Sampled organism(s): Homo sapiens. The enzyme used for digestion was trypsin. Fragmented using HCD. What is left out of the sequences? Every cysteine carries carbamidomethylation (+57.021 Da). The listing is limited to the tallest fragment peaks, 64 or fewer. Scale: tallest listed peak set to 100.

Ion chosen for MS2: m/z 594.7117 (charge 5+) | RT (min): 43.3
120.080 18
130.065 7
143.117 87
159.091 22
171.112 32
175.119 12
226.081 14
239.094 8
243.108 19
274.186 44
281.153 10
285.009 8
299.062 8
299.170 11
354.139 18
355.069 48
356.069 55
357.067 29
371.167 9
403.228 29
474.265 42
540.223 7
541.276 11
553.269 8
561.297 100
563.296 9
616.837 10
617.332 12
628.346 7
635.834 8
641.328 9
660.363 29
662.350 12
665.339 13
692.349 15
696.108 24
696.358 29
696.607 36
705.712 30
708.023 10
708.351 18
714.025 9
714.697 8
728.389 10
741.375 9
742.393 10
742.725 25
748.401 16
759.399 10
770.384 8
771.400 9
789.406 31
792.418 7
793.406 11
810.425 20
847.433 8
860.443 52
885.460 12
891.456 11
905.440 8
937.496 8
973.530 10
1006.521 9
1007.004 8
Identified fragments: y1 +R (175.119), y2 +V (274.186), y3 +E (403.228), y4 +A (474.265), y5 +S (561.297), y5 2+ (281.153), y6 +V (660.363), y7 +E (789.406), y8 +A (860.443), y9 +L (973.530), y16 2+ (937.496), y18 3+ +LQ (705.712), y19 3+ +Q (748.401), y20 3+ +W (810.425), b2 +AV (171.112), b3 +Q (299.170), b5 +NQ (541.276), b12 2+ (741.375), y7-H2O (771.400), a2 (143.117), int QN (243.108), int QNQ (371.167), Imm-W (159.091)
Proposed sequence: AVQNQWQLQQEKHLQHLAEVSAEVR (prob. 0.99)
Chemical formula: C129H205N41O40
Theoretical neutral mass: 2968.5268 Da
Error: -1.6 ppm
Source protein: Outer kinetochore KNL1 complex subunit ZWINT (ZWINT, O95229)
Protein positions: 151-175
Precursor neutral mass: 2968.522 Da
Order not fixed by the main ion series: A1-V2, N4-Q5, L8-Q9, Q10-K12, H13-H16